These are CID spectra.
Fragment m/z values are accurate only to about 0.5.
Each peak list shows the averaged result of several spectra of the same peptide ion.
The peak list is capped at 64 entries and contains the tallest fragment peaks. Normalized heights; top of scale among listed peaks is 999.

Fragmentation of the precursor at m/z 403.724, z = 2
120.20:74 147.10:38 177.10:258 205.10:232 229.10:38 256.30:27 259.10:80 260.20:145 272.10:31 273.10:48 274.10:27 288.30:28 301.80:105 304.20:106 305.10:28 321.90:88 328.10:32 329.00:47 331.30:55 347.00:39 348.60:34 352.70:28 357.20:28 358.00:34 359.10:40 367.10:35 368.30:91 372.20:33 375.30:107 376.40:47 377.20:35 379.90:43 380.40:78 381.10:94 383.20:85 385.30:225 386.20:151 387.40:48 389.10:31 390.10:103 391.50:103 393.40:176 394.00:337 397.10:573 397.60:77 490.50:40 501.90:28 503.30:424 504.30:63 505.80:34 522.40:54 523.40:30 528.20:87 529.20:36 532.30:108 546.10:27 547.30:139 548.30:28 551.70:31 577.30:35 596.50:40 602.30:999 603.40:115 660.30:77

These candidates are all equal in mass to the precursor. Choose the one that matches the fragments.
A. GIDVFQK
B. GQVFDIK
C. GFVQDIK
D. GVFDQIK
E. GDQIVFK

Answer: C
Matched ions (b and y): 5 for A, 6 for B, 10 for C, 7 for D and 4 for E.

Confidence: confident
What each peak is: 147.10 is y1, 177.10 is a2, 205.10 is b2, 260.20 is y2, 301.80 is y5²⁺, 304.20 is b3, 357.20 is y3-H2O, 375.30 is y3, 503.30 is y4, 504.30 is y4 13C, 547.30 is b5, 548.30 is b5 13C, 602.30 is y5, 603.40 is y5 13C, 660.30 is b6